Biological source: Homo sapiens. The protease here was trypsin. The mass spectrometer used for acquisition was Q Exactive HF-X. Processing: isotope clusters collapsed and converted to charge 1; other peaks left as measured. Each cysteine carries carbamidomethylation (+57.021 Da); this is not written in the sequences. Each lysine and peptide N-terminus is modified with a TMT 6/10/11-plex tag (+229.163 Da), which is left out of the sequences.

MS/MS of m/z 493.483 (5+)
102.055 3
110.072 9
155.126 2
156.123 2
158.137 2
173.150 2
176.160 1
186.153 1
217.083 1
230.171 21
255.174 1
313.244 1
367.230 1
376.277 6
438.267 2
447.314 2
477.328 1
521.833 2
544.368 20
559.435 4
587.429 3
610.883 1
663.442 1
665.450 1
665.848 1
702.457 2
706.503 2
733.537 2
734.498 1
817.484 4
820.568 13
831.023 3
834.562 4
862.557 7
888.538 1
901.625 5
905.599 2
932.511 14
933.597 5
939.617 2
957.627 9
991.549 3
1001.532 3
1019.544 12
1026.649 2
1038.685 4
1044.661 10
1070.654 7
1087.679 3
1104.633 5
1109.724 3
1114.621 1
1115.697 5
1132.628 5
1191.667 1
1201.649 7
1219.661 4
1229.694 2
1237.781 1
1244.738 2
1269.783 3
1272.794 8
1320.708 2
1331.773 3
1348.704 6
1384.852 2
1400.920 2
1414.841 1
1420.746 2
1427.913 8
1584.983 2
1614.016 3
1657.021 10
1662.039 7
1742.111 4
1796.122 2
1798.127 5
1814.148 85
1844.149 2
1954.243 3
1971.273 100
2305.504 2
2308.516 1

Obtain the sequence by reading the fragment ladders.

The precursor at m/z 493.483 with charge 5+ has a neutral mass of 2462.379 Da.

Series: y; read from: C-terminus; start: water plus a proton (19.018):
y1 376.277: +357.259 = K(+229.16)
y2 733.537: +357.260 = K(+229.16)
y3 820.568: +87.031 = S
y4 957.627: +137.059 = H
y5 1044.661: +87.034 = S
y6 1115.697: +71.036 = A
y7 1244.738: +129.041 = E
y8 1331.773: +87.035 = S
Last y -> MH+ (whole peptide): 1131.61 = a gap that this step does not resolve

We read the b series from the N-terminus, starting from a proton (1.007):
b1 587.429: +586.422 = K(+229.16) with the terminal +229.16
b2 702.457: +115.028 = D
b3 817.484: +115.027 = D
b4 932.511: +115.027 = D
b5 1019.544: +87.033 = S
b6 1132.628: +113.084 = L/I
b7 1219.661: +87.033 = S
b8 1348.704: +129.043 = E

matched_peptide = KDDDSLSEASHSKK; calculated_mass = 2462.379 Da. Caveat: nothing in these steps tells L from I.

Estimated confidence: 99%
Ion assignments:
102.055 → immonium E
110.072 → immonium H
230.171 → cleaved tag
376.277 → y1
559.435 → a1
587.429 → b1
665.848 → b8-H2O++
702.457 → b2
733.537 → y2
817.484 → b3
820.568 → y3
932.511 → b4
939.617 → y4-H2O
957.627 → y4
991.549 → a5
1001.532 → b5-H2O
1019.544 → b5
1026.649 → y5-H2O
1044.661 → y5
1104.633 → a6
1114.621 → b6-H2O
1115.697 → y6
1132.628 → b6
1191.667 → a7
1201.649 → b7-H2O
1219.661 → b7
1244.738 → y7
1320.708 → a8
1331.773 → y8
1348.704 → b8